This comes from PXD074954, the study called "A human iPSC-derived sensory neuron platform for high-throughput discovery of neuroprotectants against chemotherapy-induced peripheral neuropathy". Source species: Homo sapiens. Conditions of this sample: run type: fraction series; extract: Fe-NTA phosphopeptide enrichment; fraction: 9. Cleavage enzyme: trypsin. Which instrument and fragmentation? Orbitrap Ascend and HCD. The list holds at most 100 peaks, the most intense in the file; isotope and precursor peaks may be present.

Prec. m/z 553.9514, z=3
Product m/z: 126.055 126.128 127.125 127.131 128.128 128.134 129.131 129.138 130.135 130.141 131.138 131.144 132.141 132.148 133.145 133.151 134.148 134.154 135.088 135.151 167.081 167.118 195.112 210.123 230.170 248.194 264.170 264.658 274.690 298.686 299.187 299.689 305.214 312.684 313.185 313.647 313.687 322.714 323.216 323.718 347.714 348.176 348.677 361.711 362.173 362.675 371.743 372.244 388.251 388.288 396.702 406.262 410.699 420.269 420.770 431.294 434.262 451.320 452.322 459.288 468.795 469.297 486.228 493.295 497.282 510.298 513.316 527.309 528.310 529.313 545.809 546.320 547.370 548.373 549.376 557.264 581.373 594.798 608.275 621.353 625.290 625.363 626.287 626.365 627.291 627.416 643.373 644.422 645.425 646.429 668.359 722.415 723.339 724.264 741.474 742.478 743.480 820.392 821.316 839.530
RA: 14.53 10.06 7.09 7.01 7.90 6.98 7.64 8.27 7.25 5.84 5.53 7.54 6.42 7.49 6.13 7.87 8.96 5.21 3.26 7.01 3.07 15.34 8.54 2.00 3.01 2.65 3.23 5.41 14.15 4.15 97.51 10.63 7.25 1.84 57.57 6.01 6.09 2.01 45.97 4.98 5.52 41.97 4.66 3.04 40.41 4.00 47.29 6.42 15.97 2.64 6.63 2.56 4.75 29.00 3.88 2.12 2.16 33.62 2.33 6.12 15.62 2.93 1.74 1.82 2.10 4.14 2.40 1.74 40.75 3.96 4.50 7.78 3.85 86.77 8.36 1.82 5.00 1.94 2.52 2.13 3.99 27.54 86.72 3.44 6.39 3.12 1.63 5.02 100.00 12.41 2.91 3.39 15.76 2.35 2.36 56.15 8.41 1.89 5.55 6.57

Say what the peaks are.
645.425 (y3); 548.373 (y2); 626.287 (b3-H3PO4); 742.478 (y4); 371.743 (y4²⁺); 323.216 (y3²⁺); 451.320 (y1); 420.269 (y5²⁺); 723.339 (b4-H3PO4); 468.795 (y6²⁺); 167.118 (internal-PP-CO); 274.690 (y2²⁺); 646.429 (y3 isotope); 126.128 (reporter ion); 134.148 (reporter ion); 195.112 (internal-PP); 743.480 (y4 isotope); 549.376 (y2 isotope); 129.138 (reporter ion); 128.128 (reporter ion); 133.151 (reporter ion); 129.131 (reporter ion); 131.144 (reporter ion); 132.148 (reporter ion); 130.135 (reporter ion); 305.214 (tag ion); 127.125 (reporter ion); 127.131 (reporter ion); 135.151 (reporter ion); 128.134 (reporter ion); 839.530 (y5); 132.141 (reporter ion); 372.244 (y4²⁺ isotope); 627.291 (b3-H3PO4 isotope); 133.145 (reporter ion); 459.288 (b2-H3PO4); 130.141 (reporter ion); 821.316 (b4); 131.138 (reporter ion); 134.154 (reporter ion); 323.718 (y3²⁺ isotope); 420.770 (y5²⁺ isotope); 627.416 (y3-H2O); 469.297 (y6²⁺ isotope); 724.264 (b3); 452.322 (y1 isotope); 820.392 (b5-H3PO4); 557.264 (b2); 486.228 (b1)

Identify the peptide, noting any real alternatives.
[TMTpro]-T[Phospho]AS[Phospho]PPPPPK[TMTpro]
Certainty: 99%
Other candidates: none in contention